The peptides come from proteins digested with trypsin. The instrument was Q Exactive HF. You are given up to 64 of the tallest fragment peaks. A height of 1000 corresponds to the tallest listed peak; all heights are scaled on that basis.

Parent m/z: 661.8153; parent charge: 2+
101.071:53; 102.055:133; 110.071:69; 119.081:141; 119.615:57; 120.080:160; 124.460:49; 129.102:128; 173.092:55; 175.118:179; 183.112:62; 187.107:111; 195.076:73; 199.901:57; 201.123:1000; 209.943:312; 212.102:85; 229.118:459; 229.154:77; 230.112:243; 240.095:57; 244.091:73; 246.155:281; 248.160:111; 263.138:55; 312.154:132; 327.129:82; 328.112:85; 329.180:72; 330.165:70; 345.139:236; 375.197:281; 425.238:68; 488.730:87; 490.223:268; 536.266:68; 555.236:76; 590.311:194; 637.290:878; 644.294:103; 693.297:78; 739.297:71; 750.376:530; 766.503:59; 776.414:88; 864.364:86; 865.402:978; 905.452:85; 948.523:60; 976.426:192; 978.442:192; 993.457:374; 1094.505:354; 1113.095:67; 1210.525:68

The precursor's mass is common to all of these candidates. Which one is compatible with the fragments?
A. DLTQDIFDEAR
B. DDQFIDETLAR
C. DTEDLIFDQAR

Selected: A, DLTQDIFDEAR.

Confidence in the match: 0.99
Fragment assignments: 101.071 [imm. Q] | 102.055 [imm. E] | 120.080 [imm. F] | 175.118 [y1+] | 201.123 [a2+] | 212.102 [int. TQ-H2O] | 229.118 [b2+] | 230.112 [int. TQ] | 244.091 [int. QD] | 246.155 [y2+] | 312.154 [b3-H2O+] | 327.129 [int. TQD-H2O] | 330.165 [b3+] | 345.139 [int. TQD] | 375.197 [y3+] | 490.223 [y4+] | 555.236 [b5-H2O+] | 637.290 [y5+] | 750.376 [y6+] | 865.402 [y7+] | 976.426 [y8-NH3+] | 993.457 [y8+] | 1094.505 [y9+]